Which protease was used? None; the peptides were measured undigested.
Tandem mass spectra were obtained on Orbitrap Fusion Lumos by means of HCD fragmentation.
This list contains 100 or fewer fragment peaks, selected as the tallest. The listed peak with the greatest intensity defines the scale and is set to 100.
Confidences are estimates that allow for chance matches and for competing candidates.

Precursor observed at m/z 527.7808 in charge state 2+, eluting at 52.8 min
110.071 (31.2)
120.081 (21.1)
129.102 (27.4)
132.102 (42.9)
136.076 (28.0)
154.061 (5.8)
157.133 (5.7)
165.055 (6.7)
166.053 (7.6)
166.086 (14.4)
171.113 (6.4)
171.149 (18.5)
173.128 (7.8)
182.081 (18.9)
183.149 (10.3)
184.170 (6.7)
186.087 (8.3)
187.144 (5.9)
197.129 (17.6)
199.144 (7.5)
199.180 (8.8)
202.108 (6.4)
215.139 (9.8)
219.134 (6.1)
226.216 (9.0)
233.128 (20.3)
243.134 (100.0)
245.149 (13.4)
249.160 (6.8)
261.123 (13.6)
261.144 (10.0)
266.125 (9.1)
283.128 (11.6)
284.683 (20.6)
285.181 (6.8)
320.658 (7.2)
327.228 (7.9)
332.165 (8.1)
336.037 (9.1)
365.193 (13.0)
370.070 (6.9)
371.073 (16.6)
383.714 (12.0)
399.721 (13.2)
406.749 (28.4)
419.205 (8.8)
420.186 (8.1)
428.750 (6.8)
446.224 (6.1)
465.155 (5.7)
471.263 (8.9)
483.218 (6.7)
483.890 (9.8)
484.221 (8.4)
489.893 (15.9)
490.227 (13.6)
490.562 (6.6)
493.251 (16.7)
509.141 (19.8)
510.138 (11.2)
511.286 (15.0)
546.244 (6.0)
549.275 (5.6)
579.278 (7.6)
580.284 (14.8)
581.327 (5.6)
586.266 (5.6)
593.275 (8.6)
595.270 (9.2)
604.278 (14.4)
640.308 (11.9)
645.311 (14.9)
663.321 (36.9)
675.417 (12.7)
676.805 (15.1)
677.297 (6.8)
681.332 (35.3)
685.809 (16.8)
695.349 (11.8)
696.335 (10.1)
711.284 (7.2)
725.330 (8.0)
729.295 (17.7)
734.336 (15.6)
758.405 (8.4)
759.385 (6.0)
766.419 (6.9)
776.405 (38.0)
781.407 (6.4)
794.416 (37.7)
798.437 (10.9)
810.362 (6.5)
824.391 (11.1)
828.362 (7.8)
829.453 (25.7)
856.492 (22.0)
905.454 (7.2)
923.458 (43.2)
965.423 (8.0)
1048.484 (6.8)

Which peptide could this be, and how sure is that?
  VQHQSTLEL	99%

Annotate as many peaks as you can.
y1 = 132.102, y2 = 261.144, b3 = 365.193, b4 = 493.251, b5 = 580.284, b6 = 681.332, b7 = 794.416, b8 = 923.458, y2-H2O = 243.134, b6-H2O = 663.321, b6-H2O^2+ = 332.165, b7-H2O = 776.405, b8-H2O = 905.454, a7 = 766.419, imm. H = 110.071